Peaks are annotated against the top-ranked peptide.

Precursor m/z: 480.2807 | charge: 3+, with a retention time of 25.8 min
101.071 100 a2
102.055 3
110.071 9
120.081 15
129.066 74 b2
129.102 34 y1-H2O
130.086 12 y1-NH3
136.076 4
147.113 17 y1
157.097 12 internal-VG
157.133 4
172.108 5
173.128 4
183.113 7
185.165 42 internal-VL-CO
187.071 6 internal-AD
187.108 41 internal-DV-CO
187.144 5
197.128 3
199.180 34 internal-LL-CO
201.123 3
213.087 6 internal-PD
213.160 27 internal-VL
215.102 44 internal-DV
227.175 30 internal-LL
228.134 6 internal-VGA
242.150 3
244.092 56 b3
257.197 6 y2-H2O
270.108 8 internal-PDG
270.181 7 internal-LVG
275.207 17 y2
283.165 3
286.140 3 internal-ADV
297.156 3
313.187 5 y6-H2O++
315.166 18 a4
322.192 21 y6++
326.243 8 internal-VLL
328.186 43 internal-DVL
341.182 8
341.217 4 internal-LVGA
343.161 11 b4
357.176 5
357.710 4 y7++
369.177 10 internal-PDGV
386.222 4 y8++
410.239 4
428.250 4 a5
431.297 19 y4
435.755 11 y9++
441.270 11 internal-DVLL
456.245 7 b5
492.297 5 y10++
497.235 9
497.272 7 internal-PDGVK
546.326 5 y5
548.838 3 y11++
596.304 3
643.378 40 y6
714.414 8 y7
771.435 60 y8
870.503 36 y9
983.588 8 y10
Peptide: GADVLLVGAPDGVKK
Certainty: high
Modified residues: none
Calculated mass: 1437.8191 Da
Mass error: +0.8 ppm
Share of listed intensity explained: 90%
Species: Aliivibrio salmonicida
Observed mass: 1437.820 Da
Order not fixed by the main ion series: G1-A2, G12-V13

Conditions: The sample was prepared from Aliivibrio salmonicida LFI1238. Conditions of this sample: strain: LFI1238; medium: minimal medium with 1% beta-chitin as sole carbon source; time: mid-exponential phase. Digestion was done with trypsin. Run on Q Exactive, fragmented with HCD.